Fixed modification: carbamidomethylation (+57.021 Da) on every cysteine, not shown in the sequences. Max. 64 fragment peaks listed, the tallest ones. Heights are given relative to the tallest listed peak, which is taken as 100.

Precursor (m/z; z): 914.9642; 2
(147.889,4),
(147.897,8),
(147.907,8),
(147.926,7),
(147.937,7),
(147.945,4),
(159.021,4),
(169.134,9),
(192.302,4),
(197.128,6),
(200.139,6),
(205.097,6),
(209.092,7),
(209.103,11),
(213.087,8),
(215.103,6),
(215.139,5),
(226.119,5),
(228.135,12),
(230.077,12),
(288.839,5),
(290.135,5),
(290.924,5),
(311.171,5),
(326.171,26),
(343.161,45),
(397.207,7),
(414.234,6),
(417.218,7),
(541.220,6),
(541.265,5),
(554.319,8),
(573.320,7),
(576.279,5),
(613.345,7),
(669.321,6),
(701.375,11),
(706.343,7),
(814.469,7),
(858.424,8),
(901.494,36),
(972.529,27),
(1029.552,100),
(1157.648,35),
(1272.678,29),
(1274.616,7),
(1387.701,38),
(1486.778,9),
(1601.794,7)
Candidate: INDVDDKGASIQRPGML, probability 0.99
Monoisotopic mass: 1827.9149 Da
Protein: Cytochrome c domain-containing protein (cyc-1, Q18853)
Position in protein: 107-123
Neutral mass: 1827.914 Da
Peak assignments: 200.139 (a2), 215.103 (DV internal), 228.135 (b2), 230.077 (ND internal), 343.161 (b3), 417.218 (y4), 573.320 (y5), 701.375 (y6), 814.469 (y7), 858.424 (y16++), 901.494 (y8), 972.529 (y9), 1029.552 (y10), 1157.648 (y11), 1272.678 (y12), 1387.701 (y13), 1486.778 (y14), 1601.794 (y15)

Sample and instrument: Source organism: Caenorhabditis elegans. Experimental condition: strain: syp-4::ha(ie29); gfp::cosa-1(meIs8); genotype: HA-tagged SYP-4, GFP-tagged COSA-1; material: meiotic nuclei from germline; time: young adult (48 hours after L1); medium: peptone-enriched nematode growth medium with E. coli OP50; treatment: bait: anti-HA antibody (SYP-4::HA); extract: anti-HA immunoprecipitation, in-gel digestion. The digesting enzyme was chymotrypsin.